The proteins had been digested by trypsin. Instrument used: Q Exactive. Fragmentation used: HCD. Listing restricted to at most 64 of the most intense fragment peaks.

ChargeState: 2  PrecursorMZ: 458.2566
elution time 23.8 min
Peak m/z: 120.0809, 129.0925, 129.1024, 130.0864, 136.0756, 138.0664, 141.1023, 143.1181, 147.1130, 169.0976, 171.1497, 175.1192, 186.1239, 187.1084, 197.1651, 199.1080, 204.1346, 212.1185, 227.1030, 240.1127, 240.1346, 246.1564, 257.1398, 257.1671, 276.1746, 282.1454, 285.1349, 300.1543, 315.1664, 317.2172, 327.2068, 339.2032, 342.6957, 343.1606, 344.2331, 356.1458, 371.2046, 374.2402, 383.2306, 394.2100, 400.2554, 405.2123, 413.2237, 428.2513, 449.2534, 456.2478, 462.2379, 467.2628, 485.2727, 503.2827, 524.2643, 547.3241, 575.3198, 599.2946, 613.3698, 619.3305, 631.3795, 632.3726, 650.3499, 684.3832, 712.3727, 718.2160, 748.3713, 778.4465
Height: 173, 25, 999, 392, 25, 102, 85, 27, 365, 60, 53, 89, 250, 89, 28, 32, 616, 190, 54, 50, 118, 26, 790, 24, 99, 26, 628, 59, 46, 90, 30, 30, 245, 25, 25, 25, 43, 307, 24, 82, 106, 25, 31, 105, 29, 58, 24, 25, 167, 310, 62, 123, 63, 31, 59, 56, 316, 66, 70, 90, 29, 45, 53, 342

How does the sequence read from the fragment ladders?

The precursor ion at m/z 458.2566 carries charge 2+, so its neutral mass is 914.499 Da.

y ions, from the C-terminus, starting at water plus a proton (19.018):
y1 147.1130: +128.0952 = K
y2 204.1346: +57.0216 = G
y3 317.2172: +113.0826 = L/I
y4 374.2402: +57.0230 = G
y5 503.2827: +129.0425 = E
y6 631.3795: +128.0968 = K
y7 778.4465: +147.0670 = F
Interval from the last y ion to the full peptide (MH+): 137.06 = H

b series (read from the N-terminus; start 1.007, a proton):
b2 285.1349: +284.1276 = perhaps F + H (order unknown)
b 599.2946: +314.1597 = perhaps K + W (order unknown)
b 712.3727: +113.0781 = L/I
From the last b ion to the whole peptide (MH+, less water): 185.12 = perhaps G + K (order unknown)

The peptide comes out as HFKEGLGK, calculated mass 914.497 Da. The ladders do not distinguish L from I.

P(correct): 99%
Labelled peaks: imm F 120.08 | y1-H2O 129.10 | y1-NH3 130.09 | y1 147.11 | y2-H2O 186.12 | y2-NH3 187.11 | y2 204.13 | a2 257.14 | b2 285.13 | b5^2+ 300.15 | internal KEG 315.17 | y3 317.22 | y4 374.24 | internal FKE 405.21 | internal KEGL 428.25 | p-H2O^2+ 449.25 | internal FKEG 462.24 | y5-H2O 485.27 | y5 503.28 | b4-H2O 524.26 | b5 599.29 | y6-H2O 613.37 | y6 631.38 | a6 684.38 | b6 712.37 | y7 778.45